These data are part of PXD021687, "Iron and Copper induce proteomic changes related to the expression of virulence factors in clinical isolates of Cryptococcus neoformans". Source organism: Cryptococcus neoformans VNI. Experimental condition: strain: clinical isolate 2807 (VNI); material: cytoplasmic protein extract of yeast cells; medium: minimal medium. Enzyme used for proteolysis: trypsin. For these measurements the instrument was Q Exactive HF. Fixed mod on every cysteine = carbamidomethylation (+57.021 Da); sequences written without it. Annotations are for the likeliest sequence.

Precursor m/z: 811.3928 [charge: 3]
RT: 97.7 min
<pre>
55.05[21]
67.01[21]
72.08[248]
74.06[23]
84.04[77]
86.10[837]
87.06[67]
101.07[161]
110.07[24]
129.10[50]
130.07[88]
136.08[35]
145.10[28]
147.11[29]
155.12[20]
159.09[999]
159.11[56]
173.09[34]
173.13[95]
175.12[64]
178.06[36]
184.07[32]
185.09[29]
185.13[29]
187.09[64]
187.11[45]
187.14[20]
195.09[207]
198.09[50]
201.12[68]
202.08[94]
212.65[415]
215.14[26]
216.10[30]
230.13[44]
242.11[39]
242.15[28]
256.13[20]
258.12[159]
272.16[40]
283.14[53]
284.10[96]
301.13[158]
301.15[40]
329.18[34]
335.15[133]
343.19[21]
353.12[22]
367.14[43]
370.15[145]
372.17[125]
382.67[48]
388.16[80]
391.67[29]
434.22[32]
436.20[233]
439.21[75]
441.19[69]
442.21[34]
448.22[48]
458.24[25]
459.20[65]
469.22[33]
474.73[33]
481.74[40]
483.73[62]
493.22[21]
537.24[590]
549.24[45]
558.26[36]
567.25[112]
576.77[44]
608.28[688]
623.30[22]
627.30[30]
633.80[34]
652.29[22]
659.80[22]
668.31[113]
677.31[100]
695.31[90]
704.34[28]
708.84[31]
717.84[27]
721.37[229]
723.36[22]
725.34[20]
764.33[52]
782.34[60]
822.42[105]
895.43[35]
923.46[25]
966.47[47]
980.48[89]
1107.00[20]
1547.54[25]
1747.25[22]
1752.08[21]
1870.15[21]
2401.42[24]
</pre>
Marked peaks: 72.08 [imm. V] | 74.06 [imm. T] | 84.04 [imm. Q-17] | 86.10 [imm. L/I] | 87.06 [imm. N] | 101.07 [imm. Q] | 110.07 [imm. H] | 145.10 [int(AT-28)] | 159.09 [imm. W] | 159.11 [int(SV-28)] | 173.09 [int(AT)] | 173.13 [int(SI-28)] | 175.12 [y1] | 184.07 [b4^2] | 185.13 [int(IA)] | 187.11 [int(SV)] | 187.14 [int(TL-28)] | 195.09 [b2] | 198.09 [int(QS-18)] | 201.12 [int(SI)] | 202.08 [int(NS)] | 215.14 [int(TL)] | 216.10 [int(QS)] | 230.13 [int(AW-28)] | 242.15 [int(IQ)] | 258.12 [int(AW)] | 272.16 [int(SIA)] | 283.14 [int(NSV-18)] | 301.13 [int(WN)] | 301.15 [int(NSV)] | 329.18 [int(SIQ)] | 335.15 [y2] | 367.14 [b4] | 370.15 [int(WNS-18)] | 372.17 [int(AWN)] | 382.67 [b8-18^2] | 388.16 [int(WNS)] | 391.67 [b8^2] | 436.20 [y3] | 439.21 [b9-18^2] | 448.22 [b9^2] | 458.24 [int(SIAW)] | 459.20 [int(AWNS)] | 474.73 [b10-18^2] | 481.74 [y9-18^2] | 483.73 [b10^2] | 537.24 [y4] | 549.24 [b6-18] | 567.25 [b6] | 576.77 [b11^2] | 608.28 [y5] | 633.80 [b12^2] | 668.31 [b13-18^2] | 677.31 [b13^2] | 695.31 [b7] | 704.34 [y6-17] | 717.84 [b14-18^2] | 721.37 [y6] | 725.34 [y13-17^2] | 764.33 [b8-18] | 782.34 [b8] | 822.42 [y7] | 895.43 [b9] | 923.46 [y8] | 966.47 [b10] | 980.48 [y9]
Assignment: GHGDSIQSIAWNSVGTTLATTCR, probability 0.99
Precursor error: +0.6 ppm; Cleavages seen: 19 of 22; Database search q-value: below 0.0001; Organism: Cryptococcus neoformans; Observed mass: 2431.157 Da; Residues whose order the peaks leave open: G1-H2, G3-D4, S5-I6